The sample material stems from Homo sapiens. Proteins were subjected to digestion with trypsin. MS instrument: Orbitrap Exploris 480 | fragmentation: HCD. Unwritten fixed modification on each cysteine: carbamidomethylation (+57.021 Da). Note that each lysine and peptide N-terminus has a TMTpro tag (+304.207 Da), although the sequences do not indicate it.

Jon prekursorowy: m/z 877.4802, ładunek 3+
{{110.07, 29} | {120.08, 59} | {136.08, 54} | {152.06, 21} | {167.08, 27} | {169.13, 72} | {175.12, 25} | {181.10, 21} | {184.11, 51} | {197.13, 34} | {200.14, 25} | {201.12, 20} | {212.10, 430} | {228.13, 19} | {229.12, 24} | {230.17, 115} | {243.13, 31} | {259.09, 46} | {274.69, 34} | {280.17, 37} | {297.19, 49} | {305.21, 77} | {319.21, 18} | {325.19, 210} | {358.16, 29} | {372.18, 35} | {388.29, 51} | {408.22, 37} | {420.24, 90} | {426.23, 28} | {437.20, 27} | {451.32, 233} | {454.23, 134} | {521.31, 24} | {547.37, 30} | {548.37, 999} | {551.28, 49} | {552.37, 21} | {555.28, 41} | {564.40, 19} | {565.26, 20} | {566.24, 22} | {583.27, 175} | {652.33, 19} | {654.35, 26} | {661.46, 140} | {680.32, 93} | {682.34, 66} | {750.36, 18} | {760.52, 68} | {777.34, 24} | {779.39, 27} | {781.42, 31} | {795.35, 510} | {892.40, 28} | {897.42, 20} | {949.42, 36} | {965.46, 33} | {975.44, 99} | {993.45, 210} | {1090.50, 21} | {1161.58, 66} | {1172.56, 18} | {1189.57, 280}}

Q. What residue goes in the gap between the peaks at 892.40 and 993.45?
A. The gap equals 101.05 and corresponds to threonine (T), which has a residue mass of 101.05.

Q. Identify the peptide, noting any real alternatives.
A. DMEDPTPVPNIEEVVLPK (0.99)

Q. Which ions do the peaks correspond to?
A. y2+ (548.37), b4+ (795.35), int. PN (212.10), b8+ (1189.57), y1+ (451.32), int. PNI (325.19), b6+ (993.45), int. PNIEE (583.27), y3+ (661.46), int. PNIE (454.23), b6-H2O+ (975.44), b3+ (680.32), b1+ (420.24), tag ion (305.21), int. PV-CO (169.13), y4+ (760.52), int. PNIEEV (682.34), a8+ (1161.58), int. PN-CO (184.11), b2+ (551.28), int. EE (259.09), int. PVPN (408.22), int. IEE (372.18), y2++ (274.69), int. PV (197.13), a6+ (965.46), int. IE (243.13), int. EEV (358.16), b5+ (892.40), int. NI-CO (200.14), int. PVPNI (521.31), b4-H2O+ (777.34), int. EV (229.12), b7+ (1090.50), int. EV-CO (201.12), int. NI (228.13), a3+ (652.33)

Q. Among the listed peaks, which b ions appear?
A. b1, b2, b3, b4, b5, b6, b7 and b8.

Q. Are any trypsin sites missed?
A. No missed cleavages.

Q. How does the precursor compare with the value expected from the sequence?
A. By calculation the m/z is 877.4796, which means an error of +0.7 ppm.

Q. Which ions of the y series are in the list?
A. y1, y2, y3 and y4.